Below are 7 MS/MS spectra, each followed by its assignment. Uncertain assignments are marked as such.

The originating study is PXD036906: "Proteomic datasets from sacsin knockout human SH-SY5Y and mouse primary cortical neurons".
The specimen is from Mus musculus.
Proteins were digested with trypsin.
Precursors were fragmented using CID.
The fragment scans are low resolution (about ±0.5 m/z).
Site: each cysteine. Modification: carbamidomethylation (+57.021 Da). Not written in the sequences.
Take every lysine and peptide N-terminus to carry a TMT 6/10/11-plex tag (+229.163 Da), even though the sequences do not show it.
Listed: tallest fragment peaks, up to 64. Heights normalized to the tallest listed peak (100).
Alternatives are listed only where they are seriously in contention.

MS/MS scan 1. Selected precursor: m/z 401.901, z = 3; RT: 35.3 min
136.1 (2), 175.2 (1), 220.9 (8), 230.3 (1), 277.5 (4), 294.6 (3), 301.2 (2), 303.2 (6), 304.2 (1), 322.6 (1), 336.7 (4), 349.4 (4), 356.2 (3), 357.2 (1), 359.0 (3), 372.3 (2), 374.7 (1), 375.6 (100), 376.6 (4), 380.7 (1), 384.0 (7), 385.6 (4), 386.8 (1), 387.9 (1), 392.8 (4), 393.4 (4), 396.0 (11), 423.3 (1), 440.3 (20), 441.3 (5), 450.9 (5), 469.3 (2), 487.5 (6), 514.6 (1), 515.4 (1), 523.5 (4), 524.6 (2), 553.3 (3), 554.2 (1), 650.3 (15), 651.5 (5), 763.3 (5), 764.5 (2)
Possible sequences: {"GLSYIHQR via the M+1 peak": "98%"}
Mods: only the fixed ones; Formula: C51[13C]4H88N15[15N]O14; Theoretical neutral mass: 1201.6770 Da; Cleavages seen: 3 of 7; Observed mass: 1202.681 Da (M+1 peak)
Identified fragments:
136.1 2 imm. Y
175.2 1 ?
220.9 8 ?
230.3 1 ?
277.5 4 ?
294.6 3 ?
301.2 2 ?
303.2 6 y2
304.2 1 ?
322.6 1 ?
336.7 4 ?
349.4 4 ?
356.2 3 ?
357.2 1 ?
359.0 3 ?
372.3 2 ?
374.7 1 ?
375.6 100 ?
376.6 4 ?
380.7 1 ?
384.0 7 ?
385.6 4 ?
386.8 1 ?
387.9 1 ?
392.8 4 ?
393.4 4 ?
396.0 11 prec-18^3+
423.3 1 ?
440.3 20 y3
441.3 5 y3 isotope
450.9 5 b6^2+
469.3 2 ?
487.5 6 ?
514.6 1 ?
515.4 1 ?
523.5 4 ?
524.6 2 ?
553.3 3 y4
554.2 1 y4 isotope
650.3 15 b4
651.5 5 b4 isotope
763.3 5 b5
764.5 2 b5 isotope

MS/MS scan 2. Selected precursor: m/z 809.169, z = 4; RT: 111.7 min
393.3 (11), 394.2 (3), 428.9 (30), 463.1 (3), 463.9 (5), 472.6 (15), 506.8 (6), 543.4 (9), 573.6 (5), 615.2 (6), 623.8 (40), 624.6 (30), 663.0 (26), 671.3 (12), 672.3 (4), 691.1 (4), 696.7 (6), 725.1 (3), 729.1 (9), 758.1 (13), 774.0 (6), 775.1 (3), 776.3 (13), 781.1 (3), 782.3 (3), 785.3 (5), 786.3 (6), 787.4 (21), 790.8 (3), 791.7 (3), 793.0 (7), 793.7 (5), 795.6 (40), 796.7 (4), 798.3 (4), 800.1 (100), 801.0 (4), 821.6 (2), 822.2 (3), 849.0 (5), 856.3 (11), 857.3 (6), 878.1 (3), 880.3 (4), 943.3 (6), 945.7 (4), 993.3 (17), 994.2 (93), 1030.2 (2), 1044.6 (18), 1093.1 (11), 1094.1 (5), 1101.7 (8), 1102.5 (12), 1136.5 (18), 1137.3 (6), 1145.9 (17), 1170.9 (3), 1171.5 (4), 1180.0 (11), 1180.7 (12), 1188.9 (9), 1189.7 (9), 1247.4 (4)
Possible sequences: {"ELAQNASSDTPMDPVTFIQTLPSDLRR via the M+2 peak": "50%", "ELAQNASSDTPMDPVTFIQ(+0.98)TLPSDLRR via the M+1 peak": "30%"}
Observed mass: 3232.647 Da (M+2 peak)
Identified fragments (top candidate):
393.3 11 b5^2+
394.2 3 ?
428.9 30 y7^2+ or b6^2+
463.1 3 ?
463.9 5 ?
472.6 15 ?
506.8 6 ?
543.4 9 b3
573.6 5 ?
615.2 6 ?
623.8 40 b10^2+
624.6 30 ?
663.0 26 y17^3+
671.3 12 b4
672.3 4 b4 isotope
691.1 4 ?
696.7 6 ?
725.1 3 ?
729.1 9 ?
758.1 13 ?
774.0 6 ?
775.1 3 ?
776.3 13 ?
781.1 3 ?
782.3 3 ?
785.3 5 b5
786.3 6 ?
787.4 21 ?
790.8 3 ?
791.7 3 ?
793.0 7 ?
793.7 5 ?
795.6 40 b13^2+
796.7 4 ?
798.3 4 ?
800.1 100 ?
801.0 4 ?
821.6 2 ?
822.2 3 y14^2+
849.0 5 ?
856.3 11 y7 or b6
857.3 6 ?
878.1 3 ?
880.3 4 ?
943.3 6 b7
945.7 4 ?
993.3 17 y17^2+
994.2 93 ?
1030.2 2 ?
1044.6 18 ?
1093.1 11 ?
1094.1 5 ?
1101.7 8 y19^2+
1102.5 12 ?
1136.5 18 ?
1137.3 6 ?
1145.9 17 ?
1170.9 3 ?
1171.5 4 ?
1180.0 11 ?
1180.7 12 y10-18
1188.9 9 y21^2+ or b20^2+
1189.7 9 ?
1247.4 4 ?

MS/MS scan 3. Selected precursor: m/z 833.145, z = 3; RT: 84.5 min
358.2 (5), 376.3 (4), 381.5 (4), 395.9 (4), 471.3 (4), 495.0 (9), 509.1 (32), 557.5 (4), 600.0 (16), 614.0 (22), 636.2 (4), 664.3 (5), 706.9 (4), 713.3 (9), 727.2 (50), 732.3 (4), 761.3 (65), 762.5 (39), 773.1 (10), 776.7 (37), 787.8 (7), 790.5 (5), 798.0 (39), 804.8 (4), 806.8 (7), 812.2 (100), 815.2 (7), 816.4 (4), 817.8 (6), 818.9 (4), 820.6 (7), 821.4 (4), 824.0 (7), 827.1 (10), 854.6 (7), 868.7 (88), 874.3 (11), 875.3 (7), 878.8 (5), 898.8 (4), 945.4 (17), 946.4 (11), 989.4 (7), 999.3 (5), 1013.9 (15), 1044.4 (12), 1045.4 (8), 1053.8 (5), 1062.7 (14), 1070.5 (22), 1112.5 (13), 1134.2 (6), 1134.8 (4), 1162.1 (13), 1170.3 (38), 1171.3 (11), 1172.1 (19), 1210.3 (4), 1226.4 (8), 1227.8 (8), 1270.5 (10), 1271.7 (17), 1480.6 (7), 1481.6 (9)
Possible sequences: {"QLYRPEPLPEVALPGSFVVR via the M+1 peak": "99%"}
Mods: only the fixed ones; Formula: C114[13C]4H187N28[15N]O30; Theoretical neutral mass: 2495.4103 Da; Cleavages seen: 13 of 19; Observed mass: 2496.413 Da (M+1 peak)
Identified fragments:
358.2 5 ?
376.3 4 ?
381.5 4 ?
395.9 4 ?
471.3 4 b2
495.0 9 ?
509.1 32 b6^2+
557.5 4 ?
600.0 16 ?
614.0 22 b8^2+
636.2 4 y12^2+
664.3 5 y6
706.9 4 ?
713.3 9 ?
727.2 50 b10^2+
732.3 4 ?
761.3 65 y7
762.5 39 y7 isotope
773.1 10 ?
776.7 37 b11^2+
787.8 7 ?
790.5 5 ?
798.0 39 ?
804.8 4 ?
806.8 7 ?
812.2 100 b12^2+
815.2 7 ?
816.4 4 ?
817.8 6 ?
818.9 4 ?
820.6 7 ?
821.4 4 ?
824.0 7 ?
827.1 10 ?
854.6 7 ?
868.7 88 b13^2+
874.3 11 y8
875.3 7 y8 isotope
878.8 5 ?
898.8 4 ?
945.4 17 y9
946.4 11 y9 isotope
989.4 7 b16^2+
999.3 5 ?
1013.9 15 y18^2+
1044.4 12 y10
1045.4 8 y10 isotope
1053.8 5 ?
1062.7 14 b17^2+
1070.5 22 y19^2+
1112.5 13 b18^2+
1134.2 6 ?
1134.8 4 ?
1162.1 13 b19^2+
1170.3 38 ?
1171.3 11 ?
1172.1 19 ?
1210.3 4 ?
1226.4 8 b8
1227.8 8 ?
1270.5 10 y12
1271.7 17 ?
1480.6 7 y14
1481.6 9 ?

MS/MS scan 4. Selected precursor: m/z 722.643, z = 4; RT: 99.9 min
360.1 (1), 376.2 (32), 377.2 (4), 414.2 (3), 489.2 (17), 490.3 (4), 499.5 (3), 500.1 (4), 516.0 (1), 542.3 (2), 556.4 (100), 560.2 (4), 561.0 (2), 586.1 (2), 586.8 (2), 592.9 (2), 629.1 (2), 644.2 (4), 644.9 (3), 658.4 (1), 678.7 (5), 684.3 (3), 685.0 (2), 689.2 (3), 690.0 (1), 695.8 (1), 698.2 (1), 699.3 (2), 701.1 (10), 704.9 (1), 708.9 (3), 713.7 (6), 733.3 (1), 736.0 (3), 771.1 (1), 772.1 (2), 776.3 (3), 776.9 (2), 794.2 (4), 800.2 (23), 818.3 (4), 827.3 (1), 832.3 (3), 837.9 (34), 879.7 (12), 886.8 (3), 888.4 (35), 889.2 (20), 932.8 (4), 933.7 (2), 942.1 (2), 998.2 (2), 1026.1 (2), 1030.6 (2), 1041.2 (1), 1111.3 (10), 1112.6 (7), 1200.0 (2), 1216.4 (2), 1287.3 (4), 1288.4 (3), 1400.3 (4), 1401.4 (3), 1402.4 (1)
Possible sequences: {"VQELQGNLPFDPESVSVEEALK via the M+1 peak": "98%"}
Mods: only the fixed ones; Formula: C123[13C]8H210N28[15N]2O42; Theoretical neutral mass: 2885.5428 Da; Cleavages seen: 9 of 21; Observed mass: 2886.543 Da (M+1 peak)
Identified fragments:
360.1 1 ?
376.2 32 y1
377.2 4 y1 isotope
414.2 3 ?
489.2 17 y2
490.3 4 y2 isotope
499.5 3 ?
500.1 4 ?
516.0 1 ?
542.3 2 ?
556.4 100 b8^2+
560.2 4 y3
561.0 2 y3 isotope
586.1 2 b3
586.8 2 ?
592.9 2 ?
629.1 2 ?
644.2 4 ?
644.9 3 ?
658.4 1 ?
678.7 5 ?
684.3 3 ?
685.0 2 ?
689.2 3 y4
690.0 1 y4 isotope
695.8 1 ?
698.2 1 ?
699.3 2 b4
701.1 10 ?
704.9 1 ?
708.9 3 y11^2+
713.7 6 ?
733.3 1 ?
736.0 3 b11^2+
771.1 1 ?
772.1 2 ?
776.3 3 ?
776.9 2 ?
794.2 4 ?
800.2 23 y5-18
818.3 4 y5
827.3 1 ?
832.3 3 ?
837.9 34 ?
879.7 12 y14-18^2+ or y14-17^2+
886.8 3 ?
888.4 35 y14^2+
889.2 20 ?
932.8 4 b15-18^2+
933.7 2 ?
942.1 2 ?
998.2 2 ?
1026.1 2 ?
1030.6 2 ?
1041.2 1 ?
1111.3 10 b8
1112.6 7 ?
1200.0 2 ?
1216.4 2 ?
1287.3 4 ?
1288.4 3 ?
1400.3 4 ?
1401.4 3 ?
1402.4 1 ?

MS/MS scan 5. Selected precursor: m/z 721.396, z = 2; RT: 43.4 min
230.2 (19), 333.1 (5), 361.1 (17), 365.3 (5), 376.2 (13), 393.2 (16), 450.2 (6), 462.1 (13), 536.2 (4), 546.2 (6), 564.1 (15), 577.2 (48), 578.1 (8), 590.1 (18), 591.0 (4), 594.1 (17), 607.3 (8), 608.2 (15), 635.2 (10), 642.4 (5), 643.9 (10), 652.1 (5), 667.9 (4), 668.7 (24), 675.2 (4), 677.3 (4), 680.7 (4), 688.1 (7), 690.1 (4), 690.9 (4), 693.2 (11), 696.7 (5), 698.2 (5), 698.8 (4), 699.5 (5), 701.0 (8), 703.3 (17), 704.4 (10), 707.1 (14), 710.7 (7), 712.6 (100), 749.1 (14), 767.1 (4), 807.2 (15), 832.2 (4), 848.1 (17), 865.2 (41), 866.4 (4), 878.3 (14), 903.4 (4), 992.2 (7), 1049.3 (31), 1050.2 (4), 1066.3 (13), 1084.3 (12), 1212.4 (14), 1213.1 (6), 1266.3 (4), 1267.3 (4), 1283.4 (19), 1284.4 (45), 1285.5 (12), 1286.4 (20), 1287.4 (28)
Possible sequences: {"YGNANVW(+31.99)K": "90%"}
Mods: dioxidation on W7; Formula: C60[13C]8H102N14[15N]2O18; Theoretical neutral mass: 1440.7767 Da; Cleavages seen: 7 of 7; Observed mass: 1440.777 Da
Identified fragments:
230.2 19 ?
333.1 5 ?
361.1 17 ?
365.3 5 ?
376.2 13 y1
393.2 16 b1
450.2 6 b2
462.1 13 ?
536.2 4 a3
546.2 6 b3-18
564.1 15 b3
577.2 48 y2-17
578.1 8 y2-17 isotope
590.1 18 ?
591.0 4 ?
594.1 17 y2
607.3 8 ?
608.2 15 ?
635.2 10 b4
642.4 5 ?
643.9 10 ?
652.1 5 ?
667.9 4 ?
668.7 24 ?
675.2 4 y3-18
677.3 4 ?
680.7 4 ?
688.1 7 ?
690.1 4 ?
690.9 4 ?
693.2 11 y3
696.7 5 ?
698.2 5 ?
698.8 4 ?
699.5 5 ?
701.0 8 ?
703.3 17 ?
704.4 10 ?
707.1 14 ?
710.7 7 ?
712.6 100 prec-18^2+
749.1 14 b5
767.1 4 ?
807.2 15 y4
832.2 4 ?
848.1 17 b6
865.2 41 ?
866.4 4 ?
878.3 14 y5
903.4 4 ?
992.2 7 y6
1049.3 31 y7
1050.2 4 y7 isotope
1066.3 13 b7
1084.3 12 ?
1212.4 14 ?
1213.1 6 ?
1266.3 4 ?
1267.3 4 ?
1283.4 19 ?
1284.4 45 ?
1285.5 12 ?
1286.4 20 ?
1287.4 28 ?

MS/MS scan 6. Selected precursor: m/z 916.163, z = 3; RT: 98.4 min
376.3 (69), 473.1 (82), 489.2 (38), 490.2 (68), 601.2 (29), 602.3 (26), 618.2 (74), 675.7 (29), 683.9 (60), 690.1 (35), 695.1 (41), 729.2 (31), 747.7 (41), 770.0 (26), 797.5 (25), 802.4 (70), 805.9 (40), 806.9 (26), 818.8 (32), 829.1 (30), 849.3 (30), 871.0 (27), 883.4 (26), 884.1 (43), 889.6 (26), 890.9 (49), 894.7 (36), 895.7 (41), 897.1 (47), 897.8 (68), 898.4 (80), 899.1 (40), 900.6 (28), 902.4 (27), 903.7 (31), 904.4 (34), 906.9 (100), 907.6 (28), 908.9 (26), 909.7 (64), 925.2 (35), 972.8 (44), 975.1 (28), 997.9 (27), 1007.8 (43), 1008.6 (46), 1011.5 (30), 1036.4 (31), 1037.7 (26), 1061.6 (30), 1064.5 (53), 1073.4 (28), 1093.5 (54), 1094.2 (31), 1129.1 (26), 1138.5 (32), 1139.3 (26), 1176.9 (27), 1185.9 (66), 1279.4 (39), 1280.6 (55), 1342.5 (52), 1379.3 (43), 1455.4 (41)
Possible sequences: {"VTALDPAPVWSPEGYMALQNK via the M+1 peak": "90%"}
Mods: only the fixed ones; Formula: C120[13C]8H199N27[15N]2O35S; Theoretical neutral mass: 2744.4613 Da; Cleavages seen: 10 of 20; Observed mass: 2745.467 Da (M+1 peak)
Identified fragments:
376.3 69 y1
473.1 82 a3
489.2 38 ?
490.2 68 y2
601.2 29 y3-17
602.3 26 ?
618.2 74 y3
675.7 29 ?
683.9 60 b11^2+
690.1 35 y10^2+
695.1 41 ?
729.2 31 b5
747.7 41 ?
770.0 26 ?
797.5 25 ?
802.4 70 y5
805.9 40 ?
806.9 26 ?
818.8 32 ?
829.1 30 ?
849.3 30 ?
871.0 27 ?
883.4 26 ?
884.1 43 ?
889.6 26 ?
890.9 49 ?
894.7 36 ?
895.7 41 ?
897.1 47 ?
897.8 68 ?
898.4 80 ?
899.1 40 ?
900.6 28 ?
902.4 27 ?
903.7 31 ?
904.4 34 ?
906.9 100 b15^2+
907.6 28 ?
908.9 26 ?
909.7 64 prec-18^3+
925.2 35 y14^2+
972.8 44 b16^2+
975.1 28 ?
997.9 27 ?
1007.8 43 b17^2+
1008.6 46 ?
1011.5 30 ?
1036.4 31 ?
1037.7 26 ?
1061.6 30 ?
1064.5 53 b18^2+
1073.4 28 ?
1093.5 54 b9
1094.2 31 ?
1129.1 26 b19^2+
1138.5 32 ?
1139.3 26 ?
1176.9 27 ?
1185.9 66 b20^2+
1279.4 39 ?
1280.6 55 ?
1342.5 52 ?
1379.3 43 ?
1455.4 41 ?

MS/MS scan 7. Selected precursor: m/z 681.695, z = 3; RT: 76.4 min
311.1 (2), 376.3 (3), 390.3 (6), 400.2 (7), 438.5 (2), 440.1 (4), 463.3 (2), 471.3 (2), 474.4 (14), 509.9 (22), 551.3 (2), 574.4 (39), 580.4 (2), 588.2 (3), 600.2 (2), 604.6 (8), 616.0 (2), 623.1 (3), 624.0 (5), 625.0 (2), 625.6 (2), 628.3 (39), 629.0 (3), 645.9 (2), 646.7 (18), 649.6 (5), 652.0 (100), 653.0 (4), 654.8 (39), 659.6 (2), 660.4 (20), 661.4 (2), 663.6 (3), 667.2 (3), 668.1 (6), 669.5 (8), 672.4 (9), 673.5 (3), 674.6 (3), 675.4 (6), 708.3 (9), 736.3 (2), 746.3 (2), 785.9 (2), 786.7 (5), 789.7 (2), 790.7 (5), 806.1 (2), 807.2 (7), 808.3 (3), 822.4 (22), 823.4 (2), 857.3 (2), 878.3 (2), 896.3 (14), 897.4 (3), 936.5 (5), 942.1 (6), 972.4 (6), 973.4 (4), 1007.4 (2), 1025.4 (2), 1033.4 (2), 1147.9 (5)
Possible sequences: {"APAPAAPAAAEPQAEAPAAAA": "90%"}
Mods: only the fixed ones; Formula: C87[13C]4H144N23[15N]O29; Theoretical neutral mass: 2042.0636 Da; Cleavages seen: 7 of 20; Observed mass: 2042.063 Da
Identified fragments:
311.1 2 ?
376.3 3 ?
390.3 6 ?
400.2 7 y5
438.5 2 ?
440.1 4 ?
463.3 2 ?
471.3 2 y6
474.4 14 b9^2+
509.9 22 b10^2+
551.3 2 ?
574.4 39 b11^2+
580.4 2 ?
588.2 3 ?
600.2 2 ?
604.6 8 ?
616.0 2 ?
623.1 3 ?
624.0 5 ?
625.0 2 ?
625.6 2 ?
628.3 39 ?
629.0 3 ?
645.9 2 ?
646.7 18 ?
649.6 5 ?
652.0 100 ?
653.0 4 ?
654.8 39 ?
659.6 2 ?
660.4 20 ?
661.4 2 ?
663.6 3 ?
667.2 3 ?
668.1 6 ?
669.5 8 ?
672.4 9 ?
673.5 3 ?
674.6 3 ?
675.4 6 ?
708.3 9 b6
736.3 2 ?
746.3 2 ?
785.9 2 ?
786.7 5 ?
789.7 2 ?
790.7 5 ?
806.1 2 ?
807.2 7 ?
808.3 3 ?
822.4 22 b16^2+
823.4 2 ?
857.3 2 ?
878.3 2 ?
896.3 14 y10
897.4 3 y10 isotope
936.5 5 ?
942.1 6 b19^2+
972.4 6 ?
973.4 4 ?
1007.4 2 ?
1025.4 2 y11
1033.4 2 ?
1147.9 5 ?